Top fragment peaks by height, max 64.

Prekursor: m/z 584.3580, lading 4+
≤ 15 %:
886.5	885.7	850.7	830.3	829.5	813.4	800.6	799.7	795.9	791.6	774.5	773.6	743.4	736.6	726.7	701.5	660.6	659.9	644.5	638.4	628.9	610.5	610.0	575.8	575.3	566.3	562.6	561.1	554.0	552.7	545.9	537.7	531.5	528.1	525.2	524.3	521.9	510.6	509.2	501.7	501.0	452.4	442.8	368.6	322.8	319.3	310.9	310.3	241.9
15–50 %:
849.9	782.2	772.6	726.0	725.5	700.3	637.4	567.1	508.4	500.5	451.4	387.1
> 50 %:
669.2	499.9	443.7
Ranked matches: {"(+304.21)-LIIQLLDGDLSLVEGK(+304.21)": 0.99}
Modified residues: a TMTpro tag on the N-terminus and a TMTpro tag on K16; Chemical formula: C94[13C]14H186N20[15N]4O31; Precursor error: -1.6 ppm; Bonds covered: 10 of 15; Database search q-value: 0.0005; From protein: Interphotoreceptor matrix proteoglycan 1 (Impg1, Q8R1W8); Location: 360-375; Species: Mus musculus; Measured neutral mass: 2333.403 Da
Matched peaks: {"451.4": "y1", "508.4": "y2", "637.4": "y3", "319.3": "y3(2+)", "736.6": "y4", "669.2": "y10(2+)", "725.5": "y11(2+)", "782.2": "y12(2+)", "531.5": "b2", "644.5": "b3", "772.6": "b4", "885.7": "b5", "499.9": "b6(2+)", "700.3": "b10(2+)", "849.9": "b13(2+)", "452.4": "y1 iso1", "509.2": "y2 iso1", "638.4": "y3 iso1", "773.6": "b4 iso1"}

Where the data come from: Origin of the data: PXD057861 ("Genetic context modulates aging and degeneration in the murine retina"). This sample is of Mus musculus origin. The proteins were cleaved with trypsin. For these measurements the instrument was Orbitrap Eclipse and fragmentation was done by CID. Fragment tolerance: 0.5 m/z.